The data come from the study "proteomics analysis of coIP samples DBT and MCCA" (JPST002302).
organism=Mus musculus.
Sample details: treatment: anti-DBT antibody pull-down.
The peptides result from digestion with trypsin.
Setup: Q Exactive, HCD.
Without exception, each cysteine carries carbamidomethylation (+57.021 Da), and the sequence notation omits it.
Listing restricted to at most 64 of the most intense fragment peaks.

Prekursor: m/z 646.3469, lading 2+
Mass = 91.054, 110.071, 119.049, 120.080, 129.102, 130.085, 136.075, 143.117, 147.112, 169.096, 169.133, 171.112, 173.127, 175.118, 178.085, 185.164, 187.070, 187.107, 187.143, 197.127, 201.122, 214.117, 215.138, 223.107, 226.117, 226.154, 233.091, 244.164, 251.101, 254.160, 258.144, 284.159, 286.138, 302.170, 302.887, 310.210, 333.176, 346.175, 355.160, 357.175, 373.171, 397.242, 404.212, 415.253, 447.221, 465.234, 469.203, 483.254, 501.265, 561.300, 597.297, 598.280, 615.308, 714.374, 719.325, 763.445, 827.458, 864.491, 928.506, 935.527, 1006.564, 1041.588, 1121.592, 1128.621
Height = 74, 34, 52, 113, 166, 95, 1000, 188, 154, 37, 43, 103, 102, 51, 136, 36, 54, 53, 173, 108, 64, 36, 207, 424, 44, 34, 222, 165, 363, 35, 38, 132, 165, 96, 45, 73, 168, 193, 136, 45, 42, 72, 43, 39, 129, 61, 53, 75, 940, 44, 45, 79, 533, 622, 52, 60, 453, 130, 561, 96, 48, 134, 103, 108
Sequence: YSLTLVNPAGEK [99%]
Modified residues: none | Calculated mass: 1290.6820 Da | Error: -2.1 ppm | Matched intensity: 78% | Bond coverage: 10 of 11 | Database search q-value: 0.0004 | Protein: Titin (Ttn, A2ASS6) | Location: 20465-20476 | Species: Mus musculus | Neutral mass: 1290.679 Da
Assignments: 129.102 y1-H2O; 130.085 y1-NH3; 136.075 imm. Y; 147.112 y1; 169.096 int PA; 173.127 int SL-CO; 187.070 int GE; 187.143 int LT-CO; 197.127 int LT-H2O; 201.122 int SL; 214.117 int VN; 215.138 int LT; 223.107 a2; 226.117 int PAG; 233.091 b2-H2O; 251.101 b2; 258.144 y2-H2O; 284.159 int SLT-H2O; 302.170 int SLT; 333.176 y3; 346.175 b3-H2O; 355.160 int PAGE; 404.212 y4; 415.253 int SLTL; 447.221 b4-H2O; 465.234 b4; 483.254 y5-H2O; 501.265 y5; 597.297 y6-H2O; 598.280 y6-NH3; 615.308 y6; 714.374 y7; 827.458 y8; 928.506 y9; 1041.588 y10; 1128.621 y11